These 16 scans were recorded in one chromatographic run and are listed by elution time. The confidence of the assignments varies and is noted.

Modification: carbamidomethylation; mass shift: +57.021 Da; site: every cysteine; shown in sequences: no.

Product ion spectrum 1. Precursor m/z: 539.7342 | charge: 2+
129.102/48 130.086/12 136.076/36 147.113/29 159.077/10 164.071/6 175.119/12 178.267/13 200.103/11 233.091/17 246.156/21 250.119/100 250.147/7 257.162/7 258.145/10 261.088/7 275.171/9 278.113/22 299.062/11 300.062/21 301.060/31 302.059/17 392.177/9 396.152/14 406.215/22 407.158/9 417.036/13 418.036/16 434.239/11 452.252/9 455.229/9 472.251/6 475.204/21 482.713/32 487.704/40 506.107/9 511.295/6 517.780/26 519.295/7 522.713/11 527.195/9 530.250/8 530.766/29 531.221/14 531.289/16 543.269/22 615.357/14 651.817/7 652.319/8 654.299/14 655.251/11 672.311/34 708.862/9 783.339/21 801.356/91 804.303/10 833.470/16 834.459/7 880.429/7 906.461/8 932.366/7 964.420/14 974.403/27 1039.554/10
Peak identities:
| m/z | ion |
|---|---|
| 147.113 | y(1) |
| 275.171 | y(2) |
| 406.215 | y(3) |
| 543.269 | y(4) |
| 672.311 | y(5) |
| 801.356 | y(6) |
| 964.420 | y(7) |
| 482.713 | y(7) 2+ |
| 278.113 | b(2) |
| 407.158 | b(3) |
| 804.303 | b(6) |
| 932.366 | b(7) |
| 129.102 | y(1)-H2O |
| 130.086 | y(1)-NH3 |
| 257.162 | y(2)-H2O |
| 258.145 | y(2)-NH3 |
| 654.299 | y(5)-H2O |
| 783.339 | y(6)-H2O |
| 392.177 | y(6)-H2O 2+ |
| 261.088 | b(2)-NH3 |
| 655.251 | b(5)-H2O |
| 250.119 | a(2) |
| 531.221 | precursor-NH3 2+ |
| 396.152 | int EEH |
| 527.195 | int EEHM |
| 136.076 | immonium Y |
Interpretation: NYEEHMQK
Certainty: 99%
Precursor error: -1.0 ppm
Residues whose order the peaks leave open: none

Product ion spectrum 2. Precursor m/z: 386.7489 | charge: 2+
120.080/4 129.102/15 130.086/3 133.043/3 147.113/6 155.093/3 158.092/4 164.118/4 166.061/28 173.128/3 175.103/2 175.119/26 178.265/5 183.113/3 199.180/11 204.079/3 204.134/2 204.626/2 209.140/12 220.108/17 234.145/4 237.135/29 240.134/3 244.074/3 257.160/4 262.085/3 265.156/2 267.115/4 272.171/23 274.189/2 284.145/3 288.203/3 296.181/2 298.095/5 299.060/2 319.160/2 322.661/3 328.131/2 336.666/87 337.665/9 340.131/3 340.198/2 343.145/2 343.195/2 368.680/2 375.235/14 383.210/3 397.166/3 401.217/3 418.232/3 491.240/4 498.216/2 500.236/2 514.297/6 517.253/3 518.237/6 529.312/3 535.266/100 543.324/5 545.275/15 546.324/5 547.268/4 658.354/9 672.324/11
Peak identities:
| m/z | ion |
|---|---|
| 147.113 | y(1) |
| 204.134 | y(2) |
| 319.160 | y(3) |
| 418.232 | y(4) |
| 546.324 | y(5) |
| 129.102 | y(1)-H2O |
| 130.086 | y(1)-NH3 |
| 265.156 | y(5)-NH3 2+ |
| 199.180 | a(2) |
Interpretation: LIKVDGK
Certainty: 90%
Precursor error: -2.8 ppm
Residues whose order the peaks leave open: none

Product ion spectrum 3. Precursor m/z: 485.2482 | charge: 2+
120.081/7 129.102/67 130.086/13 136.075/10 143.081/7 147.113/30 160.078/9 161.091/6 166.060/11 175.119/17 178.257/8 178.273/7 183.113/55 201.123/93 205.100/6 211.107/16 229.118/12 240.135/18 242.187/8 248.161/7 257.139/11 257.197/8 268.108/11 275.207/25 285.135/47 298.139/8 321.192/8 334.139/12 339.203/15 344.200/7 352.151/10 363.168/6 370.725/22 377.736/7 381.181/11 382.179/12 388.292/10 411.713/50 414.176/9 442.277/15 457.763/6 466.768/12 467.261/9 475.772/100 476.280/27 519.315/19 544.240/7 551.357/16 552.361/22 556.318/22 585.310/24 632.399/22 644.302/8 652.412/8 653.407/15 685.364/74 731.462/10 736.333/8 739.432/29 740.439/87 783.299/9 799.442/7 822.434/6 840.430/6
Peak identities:
| m/z | ion |
|---|---|
| 175.119 | y(1) |
| 442.277 | y(4) |
| 556.318 | y(5) |
| 685.364 | y(6) |
| 411.713 | y(7) 2+ |
| 285.135 | b(2) |
| 414.176 | b(3) |
| 257.139 | a(2) |
| 120.081 | immonium F |
Interpretation: FHENPGIR
Certainty: 99%
Precursor error: -1.0 ppm
Residues whose order the peaks leave open: P5-I7

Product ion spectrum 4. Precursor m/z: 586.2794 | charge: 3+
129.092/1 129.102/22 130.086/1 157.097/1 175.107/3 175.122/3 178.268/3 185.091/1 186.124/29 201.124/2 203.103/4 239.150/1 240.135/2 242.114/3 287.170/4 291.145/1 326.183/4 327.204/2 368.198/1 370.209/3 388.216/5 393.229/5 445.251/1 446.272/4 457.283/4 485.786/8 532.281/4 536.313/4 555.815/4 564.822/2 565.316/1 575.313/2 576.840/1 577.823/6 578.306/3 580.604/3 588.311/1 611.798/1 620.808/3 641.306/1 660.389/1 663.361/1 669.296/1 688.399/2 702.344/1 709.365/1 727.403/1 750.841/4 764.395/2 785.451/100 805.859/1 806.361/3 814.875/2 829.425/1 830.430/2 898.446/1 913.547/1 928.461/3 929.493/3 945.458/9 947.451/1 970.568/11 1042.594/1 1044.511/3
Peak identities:
| m/z | ion |
|---|---|
| 175.122 | y(1) |
| 445.251 | y(4) |
| 532.281 | y(5) |
| 660.389 | y(6) |
| 947.451 | y(9) |
| 611.798 | y(11) 2+ |
| 669.296 | y(12) 2+ |
| 750.841 | y(13) 2+ |
| 814.875 | y(14) 2+ |
| 805.859 | y(14)-H2O 2+ |
| 806.361 | y(14)-NH3 2+ |
| 239.150 | b(2)-H2O |
| 240.135 | b(2)-NH3 |
| 580.604 | precursor-NH3 3+ |
Interpretation: KQYDQFGDDKSQAAR
Certainty: 90%
Precursor error: -0.7 ppm
Residues whose order the peaks leave open: Q5-F6, G7-D9, Q12-A14

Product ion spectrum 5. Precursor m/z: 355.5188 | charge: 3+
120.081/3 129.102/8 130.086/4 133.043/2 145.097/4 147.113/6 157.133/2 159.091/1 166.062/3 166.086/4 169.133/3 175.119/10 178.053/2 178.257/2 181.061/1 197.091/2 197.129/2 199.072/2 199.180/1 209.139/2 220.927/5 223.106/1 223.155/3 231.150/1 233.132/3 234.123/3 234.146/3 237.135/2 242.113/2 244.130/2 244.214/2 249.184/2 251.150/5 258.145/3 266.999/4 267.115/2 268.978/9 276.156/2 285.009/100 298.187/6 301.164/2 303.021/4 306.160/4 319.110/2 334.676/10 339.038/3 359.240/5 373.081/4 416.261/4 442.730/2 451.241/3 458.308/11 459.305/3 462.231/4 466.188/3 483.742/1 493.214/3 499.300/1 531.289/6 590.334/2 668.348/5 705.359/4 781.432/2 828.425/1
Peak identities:
| m/z | ion |
|---|---|
| 147.113 | y(1) |
| 276.156 | y(2) |
| 462.231 | y(3) |
| 590.334 | y(4) |
| 705.359 | y(5) |
| 129.102 | y(1)-H2O |
| 130.086 | y(1)-NH3 |
| 258.145 | y(2)-H2O |
| 223.106 | y(3)-NH3 2+ |
| 159.091 | immonium W |
Interpretation: VM(ox)LDKWEK
Certainty: 90%
Precursor error: -2.5 ppm
Residues whose order the peaks leave open: V1-L3
Looks chimeric with: TALIHDGLAR [z=3] - y(1) 175.119, y(3) 359.240, y(4) 416.261, y(5) 531.289, y(6) 668.348, y(7) 781.432

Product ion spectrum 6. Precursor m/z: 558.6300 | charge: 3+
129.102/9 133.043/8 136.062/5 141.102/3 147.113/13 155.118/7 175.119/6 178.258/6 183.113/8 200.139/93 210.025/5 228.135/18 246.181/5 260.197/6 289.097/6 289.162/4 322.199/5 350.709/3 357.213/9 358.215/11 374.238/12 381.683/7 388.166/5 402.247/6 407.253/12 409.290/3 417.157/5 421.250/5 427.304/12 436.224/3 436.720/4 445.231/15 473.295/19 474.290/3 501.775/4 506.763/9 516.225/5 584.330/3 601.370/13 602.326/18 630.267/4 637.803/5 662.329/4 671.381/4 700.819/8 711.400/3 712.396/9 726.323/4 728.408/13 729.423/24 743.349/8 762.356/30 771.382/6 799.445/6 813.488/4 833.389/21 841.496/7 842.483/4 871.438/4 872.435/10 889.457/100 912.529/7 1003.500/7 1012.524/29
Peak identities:
| m/z | ion |
|---|---|
| 175.119 | y(1) |
| 289.162 | y(2) |
| 402.247 | y(3) |
| 602.326 | y(5) |
| 762.356 | y(6) |
| 381.683 | y(6) 2+ |
| 833.389 | y(7) |
| 1003.500 | y(9) |
| 671.381 | b(6) |
| 728.408 | b(7) |
| 841.496 | b(8) |
| 421.250 | b(8) 2+ |
| 912.529 | b(9) |
| 133.043 | immonium C(cam) |
Interpretation: KRADTVGLACEAINR
Certainty: 99%
Precursor error: +0.2 ppm
Residues whose order the peaks leave open: K1-V6, E11-A12
Looks chimeric with: NICQQVNIK [z=2] - y(1) 147.113, b(2) 228.135, y(2) 260.197, y(3) 374.238, b(3) 388.166, b(4) 516.225, y(5) 601.370, y(6) 729.423, b(6) 743.349, y(7) 889.457

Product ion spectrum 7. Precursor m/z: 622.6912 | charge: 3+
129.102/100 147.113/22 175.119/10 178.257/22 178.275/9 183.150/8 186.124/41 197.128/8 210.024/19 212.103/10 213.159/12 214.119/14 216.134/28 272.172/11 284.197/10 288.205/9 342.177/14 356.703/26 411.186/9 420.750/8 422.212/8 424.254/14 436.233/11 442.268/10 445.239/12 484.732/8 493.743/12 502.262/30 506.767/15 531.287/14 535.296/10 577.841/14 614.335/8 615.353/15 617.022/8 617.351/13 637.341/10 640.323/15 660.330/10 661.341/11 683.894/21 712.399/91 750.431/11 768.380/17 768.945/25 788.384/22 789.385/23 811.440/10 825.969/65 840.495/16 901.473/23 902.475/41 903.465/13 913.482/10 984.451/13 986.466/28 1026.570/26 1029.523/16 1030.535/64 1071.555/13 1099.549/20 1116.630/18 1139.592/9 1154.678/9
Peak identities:
| m/z | ion |
|---|---|
| 147.113 | y(1) |
| 445.239 | y(5) |
| 502.262 | y(6) |
| 615.353 | y(7) |
| 712.399 | y(8) |
| 356.703 | y(8) 2+ |
| 840.495 | y(9) |
| 420.750 | y(9) 2+ |
| 1116.630 | y(11) |
| 683.894 | y(13) 2+ |
| 768.945 | y(15) 2+ |
| 825.969 | y(16) 2+ |
| 216.134 | b(2) |
| 637.341 | b(6) |
| 750.431 | b(7) |
| 913.482 | b(8) |
| 1026.570 | b(9) |
| 1154.678 | b(10) |
| 577.841 | b(10) 2+ |
| 129.102 | y(1)-H2O |
| 186.124 | y(2)-H2O |
| 214.119 | y(5)-H2O 2+ |
| 617.351 | b(11)-H2O 2+ |
| 617.022 | precursor-NH3 3+ |
| 212.103 | int GPG |
| 422.212 | int NGIH |
Interpretation: SKNGIHLYLKPLGPGSGK
Certainty: 99%
Precursor error: -0.3 ppm
Residues whose order the peaks leave open: S1-K2, G4-I5, P14-G17

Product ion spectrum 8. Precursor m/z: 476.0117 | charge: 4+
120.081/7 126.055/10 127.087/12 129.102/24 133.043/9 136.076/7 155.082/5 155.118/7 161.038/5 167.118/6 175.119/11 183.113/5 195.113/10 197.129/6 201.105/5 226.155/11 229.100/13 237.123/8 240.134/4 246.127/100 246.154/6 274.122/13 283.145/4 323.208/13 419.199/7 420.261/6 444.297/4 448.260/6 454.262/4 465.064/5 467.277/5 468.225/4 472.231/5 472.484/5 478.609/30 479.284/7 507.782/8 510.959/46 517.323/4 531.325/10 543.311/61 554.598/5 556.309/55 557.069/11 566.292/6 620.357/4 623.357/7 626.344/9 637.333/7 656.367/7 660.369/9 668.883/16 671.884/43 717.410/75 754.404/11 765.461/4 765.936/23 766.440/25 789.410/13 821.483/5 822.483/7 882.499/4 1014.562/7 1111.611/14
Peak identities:
| m/z | ion |
|---|---|
| 175.119 | y(1) |
| 444.297 | y(4) |
| 531.325 | y(5) |
| 660.369 | y(6) |
| 789.410 | y(7) |
| 1014.562 | y(9) |
| 507.782 | y(9) 2+ |
| 1111.611 | y(10) |
| 556.309 | y(10) 2+ |
| 620.357 | y(11) 2+ |
| 668.883 | y(12) 2+ |
| 717.410 | y(13) 2+ |
| 478.609 | y(13) 3+ |
| 765.936 | y(14) 2+ |
| 510.959 | y(14) 3+ |
| 543.311 | y(15) 3+ |
| 274.122 | b(2) |
| 468.225 | b(4) |
| 133.043 | a(1) |
| 246.127 | a(2) |
| 167.118 | int PP-CO |
| 195.113 | int PP |
| 226.155 | int PK |
| 323.208 | int PPK |
| 420.261 | int PPPK |
| 766.440 | y(14) 2+ 13C |
Interpretation: CLPPPPKPPKEESGLVR
Certainty: 99%
Precursor error: -3.3 ppm
Residues whose order the peaks leave open: C1-L2, P9-K10, G14-V16

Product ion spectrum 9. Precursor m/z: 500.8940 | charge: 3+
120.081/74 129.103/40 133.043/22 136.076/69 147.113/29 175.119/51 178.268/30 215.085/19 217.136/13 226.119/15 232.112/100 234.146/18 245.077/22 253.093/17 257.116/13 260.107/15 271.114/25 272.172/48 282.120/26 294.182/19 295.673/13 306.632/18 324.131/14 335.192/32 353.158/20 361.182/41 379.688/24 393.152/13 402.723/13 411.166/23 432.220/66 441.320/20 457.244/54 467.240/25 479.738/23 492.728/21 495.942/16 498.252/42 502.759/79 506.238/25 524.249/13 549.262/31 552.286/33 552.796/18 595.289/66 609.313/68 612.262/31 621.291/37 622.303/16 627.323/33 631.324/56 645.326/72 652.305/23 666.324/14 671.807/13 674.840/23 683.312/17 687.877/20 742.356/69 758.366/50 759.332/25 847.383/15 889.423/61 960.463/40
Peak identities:
| m/z | ion |
|---|---|
| 175.119 | y(1) |
| 361.182 | y(3) |
| 432.220 | y(4) |
| 595.289 | y(5) |
| 742.356 | y(6) |
| 889.423 | y(7) |
| 960.463 | y(8) |
| 549.262 | y(9) 2+ |
| 621.291 | y(11) 2+ |
| 260.107 | b(2) |
| 271.114 | b(5) 2+ |
| 612.262 | b(6) |
| 306.632 | b(6) 2+ |
| 759.332 | b(7) |
| 133.043 | a(1) |
| 232.112 | a(2) |
| 282.120 | int SGH |
| 353.158 | int SGHA |
| 120.081 | immonium F |
| 136.076 | immonium Y |
Interpretation: CVSGHAFFYAGER
Certainty: 99%
Precursor error: -0.9 ppm
Residues whose order the peaks leave open: C1-V2, S3-G4, G11-E12

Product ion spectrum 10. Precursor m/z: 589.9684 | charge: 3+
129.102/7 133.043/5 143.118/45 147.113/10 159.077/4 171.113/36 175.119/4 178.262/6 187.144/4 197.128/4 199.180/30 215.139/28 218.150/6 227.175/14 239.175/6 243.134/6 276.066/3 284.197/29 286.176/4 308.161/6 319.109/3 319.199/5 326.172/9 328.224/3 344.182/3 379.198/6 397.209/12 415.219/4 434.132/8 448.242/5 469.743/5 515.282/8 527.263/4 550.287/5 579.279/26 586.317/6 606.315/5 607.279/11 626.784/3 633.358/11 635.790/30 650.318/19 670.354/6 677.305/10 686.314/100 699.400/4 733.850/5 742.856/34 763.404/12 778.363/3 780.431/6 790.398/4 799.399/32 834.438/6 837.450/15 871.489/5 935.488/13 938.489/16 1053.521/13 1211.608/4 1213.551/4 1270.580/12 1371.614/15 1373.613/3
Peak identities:
| m/z | ion |
|---|---|
| 147.113 | y(1) |
| 218.150 | y(2) |
| 319.199 | y(3) |
| 448.242 | y(4) |
| 633.358 | y(6) |
| 780.431 | y(7) |
| 837.450 | y(8) |
| 938.489 | y(9) |
| 1053.521 | y(10) |
| 527.263 | y(10) 2+ |
| 1213.551 | y(11) |
| 607.279 | y(11) 2+ |
| 1270.580 | y(12) |
| 635.790 | y(12) 2+ |
| 1371.614 | y(13) |
| 686.314 | y(13) 2+ |
| 742.856 | y(14) 2+ |
| 799.399 | y(15) 2+ |
| 171.113 | b(2) |
| 284.197 | b(3) |
| 129.102 | y(1)-H2O |
| 763.404 | y(7)-NH3 |
| 626.784 | y(12)-H2O 2+ |
| 677.305 | y(13)-H2O 2+ |
| 733.850 | y(14)-H2O 2+ |
| 790.398 | y(15)-H2O 2+ |
| 143.118 | a(2) |
| 159.077 | int TG |
| 187.144 | int IT-CO |
| 197.128 | int IT-H2O |
| 199.180 | int LI-CO |
| 215.139 | int IT |
| 227.175 | int LI |
| 276.066 | int CD |
| 319.109 | int TGC |
| 328.224 | int LIT |
| 434.132 | int TGCD |
| 133.043 | immonium C(cam) |
Interpretation: AVLITGCDTGFGKETAK
Certainty: 99%
Precursor error: -2.2 ppm
Residues whose order the peaks leave open: A1-V2, G12-K13
Looks chimeric with: EITALAPSTM(ox)K [z=2] - b(2) 243.134, b(3) 344.182, b(4) 415.219, y(5) 579.279, y(6) 650.318, y(8) 834.438, y(9) 935.488

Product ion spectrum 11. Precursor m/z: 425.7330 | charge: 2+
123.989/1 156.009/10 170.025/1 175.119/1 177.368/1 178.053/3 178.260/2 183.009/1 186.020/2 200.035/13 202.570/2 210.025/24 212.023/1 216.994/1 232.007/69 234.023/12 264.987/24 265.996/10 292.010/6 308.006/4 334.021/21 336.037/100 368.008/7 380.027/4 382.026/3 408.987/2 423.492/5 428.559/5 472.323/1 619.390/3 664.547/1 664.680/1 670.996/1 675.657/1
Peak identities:
| m/z | ion |
|---|---|
| 175.119 | y(1) |
| 472.323 | y(4) |
| 619.390 | y(5) |
Interpretation: ACFLLAR
Certainty: 90%
Precursor error: -1.9 ppm
Residues whose order the peaks leave open: A1-C2, L4-A6

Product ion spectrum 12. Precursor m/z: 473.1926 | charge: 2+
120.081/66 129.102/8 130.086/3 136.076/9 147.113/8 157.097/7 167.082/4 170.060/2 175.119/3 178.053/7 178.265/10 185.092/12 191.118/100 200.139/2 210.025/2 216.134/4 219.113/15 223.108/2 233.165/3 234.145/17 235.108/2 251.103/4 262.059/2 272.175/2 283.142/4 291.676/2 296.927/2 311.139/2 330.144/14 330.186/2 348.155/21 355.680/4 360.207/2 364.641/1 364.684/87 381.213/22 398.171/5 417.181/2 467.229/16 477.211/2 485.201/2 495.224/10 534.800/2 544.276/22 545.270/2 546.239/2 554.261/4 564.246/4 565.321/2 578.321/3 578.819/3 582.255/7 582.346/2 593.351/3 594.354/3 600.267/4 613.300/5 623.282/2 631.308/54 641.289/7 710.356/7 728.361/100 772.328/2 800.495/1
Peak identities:
| m/z | ion |
|---|---|
| 175.119 | y(1) |
| 554.261 | y(4) |
| 641.289 | y(5) |
| 772.328 | y(6) |
| 623.282 | y(5)-H2O |
| 136.076 | immonium Y |
Interpretation: (ac)-MMSYSER
Certainty: 90%
Precursor error: -2.7 ppm
Residues whose order the peaks leave open: Y4-E6
Looks chimeric with: AFPSYFSK [z=2] - y(1) 147.113, b(2) 219.113, y(2) 234.145, y(3) 381.213, y(4) 544.276, y(5) 631.308, y(6) 728.361

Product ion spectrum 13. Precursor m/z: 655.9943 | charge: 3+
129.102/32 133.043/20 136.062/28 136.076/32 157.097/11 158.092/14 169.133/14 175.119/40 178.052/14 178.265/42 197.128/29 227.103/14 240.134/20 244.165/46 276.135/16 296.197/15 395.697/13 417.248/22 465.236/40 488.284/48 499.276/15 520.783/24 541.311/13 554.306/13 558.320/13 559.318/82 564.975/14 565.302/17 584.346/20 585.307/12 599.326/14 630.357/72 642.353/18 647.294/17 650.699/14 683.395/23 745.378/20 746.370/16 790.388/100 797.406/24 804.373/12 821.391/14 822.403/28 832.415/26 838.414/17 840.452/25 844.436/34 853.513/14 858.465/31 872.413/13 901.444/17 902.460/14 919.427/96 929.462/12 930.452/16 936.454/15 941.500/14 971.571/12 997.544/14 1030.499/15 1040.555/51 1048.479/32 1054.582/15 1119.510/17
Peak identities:
| m/z | ion |
|---|---|
| 175.119 | y(1) |
| 417.248 | y(3) |
| 488.284 | y(4) |
| 559.318 | y(5) |
| 630.357 | y(6) |
| 790.388 | y(7) |
| 395.697 | y(7) 2+ |
| 919.427 | y(8) |
| 1048.479 | y(9) |
| 1119.510 | y(10) |
| 158.092 | y(1)-NH3 |
| 541.311 | y(5)-H2O |
| 240.134 | b(2)-NH3 |
| 133.043 | immonium C(cam) |
| 136.076 | immonium Y |
Interpretation: QKLYTVNAEECAAALER
Certainty: 99%
Precursor error: -0.8 ppm
Residues whose order the peaks leave open: Q1-N7, L15-E16

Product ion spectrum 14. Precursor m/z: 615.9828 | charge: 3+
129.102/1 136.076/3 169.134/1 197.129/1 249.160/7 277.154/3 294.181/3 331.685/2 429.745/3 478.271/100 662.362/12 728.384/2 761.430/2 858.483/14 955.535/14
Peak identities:
| m/z | ion |
|---|---|
| 728.384 | y(12) 2+ |
| 136.076 | immonium Y |
Interpretation: MKMPYTEAVIHEIQR
Certainty: 60%
Looks chimeric with: LYPPVPQVYR [z=2] - b(2) 277.154, y(5) 662.362, y(6) 761.430, y(7) 858.483, y(8) 955.535

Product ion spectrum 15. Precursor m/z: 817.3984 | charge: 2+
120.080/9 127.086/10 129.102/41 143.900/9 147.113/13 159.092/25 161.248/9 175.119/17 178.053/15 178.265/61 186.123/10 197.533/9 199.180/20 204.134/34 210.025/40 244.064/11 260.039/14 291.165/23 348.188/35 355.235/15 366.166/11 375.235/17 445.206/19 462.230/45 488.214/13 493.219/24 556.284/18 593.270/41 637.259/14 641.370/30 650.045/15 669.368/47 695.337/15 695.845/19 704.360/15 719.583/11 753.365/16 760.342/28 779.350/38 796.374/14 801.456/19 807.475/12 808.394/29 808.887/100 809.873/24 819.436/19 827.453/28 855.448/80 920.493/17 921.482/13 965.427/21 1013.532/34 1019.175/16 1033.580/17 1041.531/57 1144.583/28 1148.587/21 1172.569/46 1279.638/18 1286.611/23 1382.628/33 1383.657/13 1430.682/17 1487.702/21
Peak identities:
| m/z | ion |
|---|---|
| 147.113 | y(1) |
| 204.134 | y(2) |
| 291.165 | y(3) |
| 348.188 | y(4) |
| 462.230 | y(5) |
| 593.270 | y(6) |
| 779.350 | y(7) |
| 965.427 | y(8) |
| 556.284 | b(6) |
| 669.368 | b(7) |
| 855.448 | b(8) |
| 1041.531 | b(9) |
| 1172.569 | b(10) |
| 1286.611 | b(11) |
| 1487.702 | b(14) |
| 129.102 | y(1)-H2O |
| 186.123 | y(2)-H2O |
| 445.206 | y(5)-NH3 |
| 641.370 | a(7) |
| 827.453 | a(8) |
| 1013.532 | a(9) |
| 808.394 | precursor-H2O 2+ |
| 808.887 | precursor-NH3 2+ |
| 159.092 | immonium W |
Interpretation: RSSGPALWWMNGSGK
Certainty: 99%
Precursor error: -0.5 ppm
Residues whose order the peaks leave open: R1-A6

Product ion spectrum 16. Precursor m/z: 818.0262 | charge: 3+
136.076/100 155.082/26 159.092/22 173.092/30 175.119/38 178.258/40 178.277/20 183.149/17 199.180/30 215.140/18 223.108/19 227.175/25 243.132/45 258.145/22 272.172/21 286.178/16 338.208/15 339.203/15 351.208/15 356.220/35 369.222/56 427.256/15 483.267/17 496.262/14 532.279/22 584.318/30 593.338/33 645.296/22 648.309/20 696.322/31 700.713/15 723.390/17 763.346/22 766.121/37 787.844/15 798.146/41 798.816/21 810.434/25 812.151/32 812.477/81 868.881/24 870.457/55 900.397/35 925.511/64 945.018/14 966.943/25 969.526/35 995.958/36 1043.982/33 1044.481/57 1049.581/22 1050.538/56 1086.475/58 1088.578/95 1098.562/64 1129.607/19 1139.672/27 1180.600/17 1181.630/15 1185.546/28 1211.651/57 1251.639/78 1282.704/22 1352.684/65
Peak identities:
| m/z | ion |
|---|---|
| 175.119 | y(1) |
| 648.309 | y(5) |
| 763.346 | y(6) |
| 900.397 | y(7) |
| 1086.475 | y(8) |
| 1185.546 | y(9) |
| 868.881 | y(13) 2+ |
| 966.943 | y(15) 2+ |
| 1043.982 | y(17) 2+ |
| 696.322 | y(17) 3+ |
| 223.108 | a(2) |
| 136.076 | immonium Y |
| 159.092 | immonium W |
| 1044.481 | y(17) 2+ 13C |
Interpretation: YSDPGPVYDCLVWHDGETWR
Certainty: 90%
Precursor error: -0.9 ppm
Residues whose order the peaks leave open: Y1-D3, P4-G5, P6-V7, Y8-L11, G16-W19

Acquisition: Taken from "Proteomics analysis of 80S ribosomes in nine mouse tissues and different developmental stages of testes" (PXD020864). The biological source of the sample is Mus musculus. Proteins were digested with trypsin. Setup: Orbitrap Fusion Lumos, HCD.